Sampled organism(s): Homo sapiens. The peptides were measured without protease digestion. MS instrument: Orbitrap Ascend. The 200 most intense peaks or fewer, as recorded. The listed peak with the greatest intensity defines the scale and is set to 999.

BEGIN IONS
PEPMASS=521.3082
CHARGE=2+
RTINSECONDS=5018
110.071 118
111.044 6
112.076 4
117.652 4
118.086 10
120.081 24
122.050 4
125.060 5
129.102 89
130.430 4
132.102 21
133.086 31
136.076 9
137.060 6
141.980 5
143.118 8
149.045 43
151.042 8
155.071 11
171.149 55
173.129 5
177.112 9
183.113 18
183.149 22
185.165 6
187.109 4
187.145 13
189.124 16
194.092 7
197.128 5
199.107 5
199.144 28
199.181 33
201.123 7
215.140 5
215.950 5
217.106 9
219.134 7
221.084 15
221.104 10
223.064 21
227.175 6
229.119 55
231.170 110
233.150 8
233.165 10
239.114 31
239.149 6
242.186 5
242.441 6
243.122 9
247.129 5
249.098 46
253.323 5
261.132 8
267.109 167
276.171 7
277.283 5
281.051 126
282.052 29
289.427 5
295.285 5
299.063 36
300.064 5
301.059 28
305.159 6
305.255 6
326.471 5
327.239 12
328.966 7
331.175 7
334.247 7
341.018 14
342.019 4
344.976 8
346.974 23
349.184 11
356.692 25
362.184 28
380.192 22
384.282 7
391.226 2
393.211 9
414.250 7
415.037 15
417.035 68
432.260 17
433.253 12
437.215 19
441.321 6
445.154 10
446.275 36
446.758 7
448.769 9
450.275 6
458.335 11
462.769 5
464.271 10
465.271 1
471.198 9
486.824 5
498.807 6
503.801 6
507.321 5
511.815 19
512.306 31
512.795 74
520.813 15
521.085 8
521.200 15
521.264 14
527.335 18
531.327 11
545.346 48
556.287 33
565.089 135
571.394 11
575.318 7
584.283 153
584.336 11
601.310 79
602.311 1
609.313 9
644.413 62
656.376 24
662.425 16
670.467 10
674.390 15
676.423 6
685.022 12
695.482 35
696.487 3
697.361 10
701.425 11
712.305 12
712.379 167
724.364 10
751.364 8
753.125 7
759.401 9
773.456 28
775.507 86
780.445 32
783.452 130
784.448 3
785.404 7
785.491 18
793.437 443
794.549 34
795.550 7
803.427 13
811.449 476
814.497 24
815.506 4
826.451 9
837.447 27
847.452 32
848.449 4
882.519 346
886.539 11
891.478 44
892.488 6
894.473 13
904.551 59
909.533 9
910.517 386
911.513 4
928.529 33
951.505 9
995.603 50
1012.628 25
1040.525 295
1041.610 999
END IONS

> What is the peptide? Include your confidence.
  HELGFKVVL (prob. 99%)

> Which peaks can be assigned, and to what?
110.071: Imm-H | 120.081: Imm-F | 132.102: y(1) | 171.149: int. VV-CO | 199.144: int. VV | 231.170: y(2) | 239.114: a(2) | 249.098: b(2)-H2O | 267.109: b(2) | 276.171: int. FK | 327.239: int. KVV | 356.692: b(6)(2+) | 362.184: b(3)-H2O | 380.192: b(3) | 432.260: int. GFKV | 437.215: b(4) | 446.275: int. LGFK | 446.758: b(8)-H2O(2+) | 458.335: y(4) | 512.306: precursor-H2O(2+) | 512.795: precursor-NH3(2+) | 556.287: a(5) | 584.283: b(5) | 662.425: y(6) | 712.379: b(6) | 775.507: y(7) | 783.452: a(7) | 793.437: b(7)-H2O | 811.449: b(7) | 882.519: a(8) | 886.539: y(8)-H2O | 904.551: y(8) | 910.517: b(8) | 911.513: b(8)+i | 1041.610: precursor

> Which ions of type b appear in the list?
b2, b3, b4, b5, b6, b7 and b8.